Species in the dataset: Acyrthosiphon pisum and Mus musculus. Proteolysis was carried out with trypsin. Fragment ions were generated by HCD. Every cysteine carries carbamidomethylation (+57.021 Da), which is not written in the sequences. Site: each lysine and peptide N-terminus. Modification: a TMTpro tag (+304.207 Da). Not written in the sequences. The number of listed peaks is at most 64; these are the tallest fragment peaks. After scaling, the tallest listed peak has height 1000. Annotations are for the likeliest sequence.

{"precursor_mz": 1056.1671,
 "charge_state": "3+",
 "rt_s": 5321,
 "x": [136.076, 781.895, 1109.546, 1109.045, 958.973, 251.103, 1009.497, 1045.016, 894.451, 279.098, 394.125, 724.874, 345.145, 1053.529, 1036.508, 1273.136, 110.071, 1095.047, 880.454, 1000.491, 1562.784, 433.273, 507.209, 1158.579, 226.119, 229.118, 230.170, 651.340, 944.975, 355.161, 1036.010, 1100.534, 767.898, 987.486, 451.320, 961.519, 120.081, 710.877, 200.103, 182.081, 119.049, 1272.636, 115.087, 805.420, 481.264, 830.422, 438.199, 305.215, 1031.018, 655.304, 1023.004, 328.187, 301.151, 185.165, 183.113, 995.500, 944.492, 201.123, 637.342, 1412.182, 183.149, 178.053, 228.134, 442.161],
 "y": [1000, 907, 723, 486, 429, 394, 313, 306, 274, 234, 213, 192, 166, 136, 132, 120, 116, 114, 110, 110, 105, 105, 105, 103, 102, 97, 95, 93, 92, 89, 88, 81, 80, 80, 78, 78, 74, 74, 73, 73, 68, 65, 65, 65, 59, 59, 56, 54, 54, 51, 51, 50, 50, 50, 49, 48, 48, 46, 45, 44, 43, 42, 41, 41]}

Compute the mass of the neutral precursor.
3165.479 Da [(m/z − 1.00728) × 3].

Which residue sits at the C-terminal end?
Tyrosine, i.e. Y.

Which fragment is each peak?
136.08 -> imm. Y, 781.90 -> b10++, 1109.55 -> b16++ M+1, 1109.05 -> b16++, 958.97 -> b13++, 251.10 -> internal DY-CO, 1009.50 -> b14++, 1045.02 -> b15++, 894.45 -> b12++, 279.10 -> internal DY, 394.13 -> internal DYD, 724.87 -> b9++, 345.15 -> y2+, 1036.51 -> b15-NH3++, 1273.14 -> b19++ M+1, 1000.49 -> b14-H2O++, 1562.78 -> b10+, 433.27 -> b1+, 507.21 -> internal LDYD, 1158.58 -> b17++, 226.12 -> internal PQ, 229.12 -> internal LD, 651.34 -> b8++, 355.16 -> internal PQE, 1036.01 -> b15-H2O++, 1100.53 -> b16-NH3++, 961.52 -> b5+, 120.08 -> imm. F, 200.10 -> internal AQ, 182.08 -> y1+, 1272.64 -> b19++, 805.42 -> b4+, 481.26 -> b5++, 830.42 -> b11++, 305.22 -> cleaved tag, 655.30 -> internal PQETAQ, 328.19 -> internal VLD, 301.15 -> internal TAQ, 944.49 -> b5-NH3+, 201.12 -> internal LD-CO, 228.13 -> internal QV, 442.16 -> y3-H2O+

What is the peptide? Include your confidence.
#1 QGWERPGWFNPQETAQVLDYDYY: 99%

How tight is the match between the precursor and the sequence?
The m/z calculates to 1056.1670, so the error is +0.1 ppm.

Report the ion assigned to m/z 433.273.
The peak at m/z 433.273 is assigned to b1+, which represents the first residue (Q), charge 1+.